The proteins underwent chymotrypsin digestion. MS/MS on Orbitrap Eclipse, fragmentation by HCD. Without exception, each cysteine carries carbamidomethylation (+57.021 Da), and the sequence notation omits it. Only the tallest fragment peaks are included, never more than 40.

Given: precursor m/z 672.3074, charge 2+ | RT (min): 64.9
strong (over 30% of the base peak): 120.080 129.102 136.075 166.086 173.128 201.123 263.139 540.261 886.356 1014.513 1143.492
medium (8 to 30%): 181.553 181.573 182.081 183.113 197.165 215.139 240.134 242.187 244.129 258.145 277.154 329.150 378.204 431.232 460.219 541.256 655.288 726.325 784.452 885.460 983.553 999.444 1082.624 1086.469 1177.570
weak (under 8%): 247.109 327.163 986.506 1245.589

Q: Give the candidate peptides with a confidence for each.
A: SIGSLCADARMY
Match confidence: 0.99
Lower-ranked matches: none

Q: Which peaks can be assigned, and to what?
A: 136.075 = Imm-Y; 173.128 = a2; 182.081 = y1; 183.113 = b2-H2O; 201.123 = b2; 240.134 = b3-H2O; 258.145 = b3; 327.163 = b4-H2O; 540.261 = y4; 655.288 = y5; 726.325 = y6; 886.356 = y7; 999.444 = y8; 1086.469 = y9; 1143.492 = y10

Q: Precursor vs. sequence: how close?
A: The calculated m/z is 672.3078, so the error is -0.5 ppm.

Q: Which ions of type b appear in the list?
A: b2 and b3.